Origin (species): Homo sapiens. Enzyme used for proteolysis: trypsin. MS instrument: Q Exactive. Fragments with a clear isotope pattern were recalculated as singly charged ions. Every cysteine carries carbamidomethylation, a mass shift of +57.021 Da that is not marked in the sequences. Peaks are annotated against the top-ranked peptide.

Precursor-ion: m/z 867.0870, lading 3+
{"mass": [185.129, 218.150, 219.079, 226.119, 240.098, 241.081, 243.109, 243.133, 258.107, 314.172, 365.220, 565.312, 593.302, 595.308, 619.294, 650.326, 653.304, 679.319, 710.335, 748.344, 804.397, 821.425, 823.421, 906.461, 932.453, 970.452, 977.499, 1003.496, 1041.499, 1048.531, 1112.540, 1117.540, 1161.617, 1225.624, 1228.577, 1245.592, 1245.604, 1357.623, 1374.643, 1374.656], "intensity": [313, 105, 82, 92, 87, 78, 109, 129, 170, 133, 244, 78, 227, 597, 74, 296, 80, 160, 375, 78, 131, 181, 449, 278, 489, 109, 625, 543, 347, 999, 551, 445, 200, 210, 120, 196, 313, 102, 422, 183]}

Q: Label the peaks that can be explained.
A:
b2: 185.129
y2: 218.150
internal AM[Oxidation]: 219.079
internal QE-H2O: 240.098
internal NQ: 243.109
internal LE: 243.133
internal QE: 258.107
b3: 314.172
y3: 365.220
a6: 565.312
b6: 593.302
y5: 595.308
b7: 650.326
b14-NH3 2+: 679.319
y6: 710.335
b9: 804.397
y7: 823.421
y8-CH4SO: 906.461
b10: 932.453
y8: 970.452
y9-CH4SO: 977.499
b11: 1003.496
y9: 1041.499
y10-CH4SO: 1048.531
y10: 1112.540
b12: 1117.540
y11-CH4SO: 1161.617
y11: 1225.624
b13-NH3: 1228.577
b13: 1245.592
b14-NH3: 1357.623
b14: 1374.643

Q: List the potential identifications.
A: ALEAAHGPGQANQEIAAM[Oxidation]IDTEFAK
Probability correct: 99%
Other candidates: n/a

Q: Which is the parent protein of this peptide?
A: TGF-beta-activated kinase 1 and MAP3K7-binding protein 1 (TAB1, Q15750), residues 295 to 319.

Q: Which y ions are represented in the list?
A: y2, y3, y5, y6, y7, y8, y9, y10 and y11.